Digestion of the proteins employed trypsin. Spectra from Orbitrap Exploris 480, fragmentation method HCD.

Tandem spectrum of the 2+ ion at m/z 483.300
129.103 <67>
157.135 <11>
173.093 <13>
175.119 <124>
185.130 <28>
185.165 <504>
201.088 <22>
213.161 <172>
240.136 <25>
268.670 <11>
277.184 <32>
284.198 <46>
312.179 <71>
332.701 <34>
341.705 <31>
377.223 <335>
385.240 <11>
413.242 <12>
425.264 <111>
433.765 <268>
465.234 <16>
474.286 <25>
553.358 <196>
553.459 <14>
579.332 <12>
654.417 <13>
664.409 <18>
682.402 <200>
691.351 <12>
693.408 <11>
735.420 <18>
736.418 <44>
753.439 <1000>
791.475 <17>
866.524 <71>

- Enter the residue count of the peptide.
  Residues: 8.

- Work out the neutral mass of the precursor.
  964.585 Da, i.e. (m/z − 1.00728) × 2.

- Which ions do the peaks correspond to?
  [(175.119, "y(1)"), (312.179, "y(2)"), (425.264, "y(3)"), (553.358, "y(4)"), (277.184, "y(4)^2+"), (682.402, "y(5)"), (341.705, "y(5)^2+"), (753.439, "y(6)"), (377.223, "y(6)^2+"), (866.524, "y(7)"), (433.765, "y(7)^2+"), (213.161, "b(2)"), (284.198, "b(3)"), (413.242, "b(4)"), (654.417, "b(6)"), (791.475, "b(7)"), (268.670, "y(4)-17^2+"), (332.701, "y(5)-18^2+"), (736.418, "y(6)-17"), (185.165, "a(2)"), (157.135, "internal IA-28"), (173.093, "internal AE-28"), (185.130, "internal IA"), (201.088, "internal AE")]

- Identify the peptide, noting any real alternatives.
  VIAEKLHR
Confidence: firm, 99%

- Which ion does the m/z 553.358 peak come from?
  At m/z 553.358 the ion is y(4), which denotes the last 4 residues (KLHR), charge 1+.

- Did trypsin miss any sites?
  The number of missed sites is 1: after K5.

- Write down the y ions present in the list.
  y1, y2, y3, y4, y5, y6 and y7.

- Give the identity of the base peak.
  The peak at m/z 753.439 comes from y(6), that is, the last 6 residues (AEKLHR), charge 1+.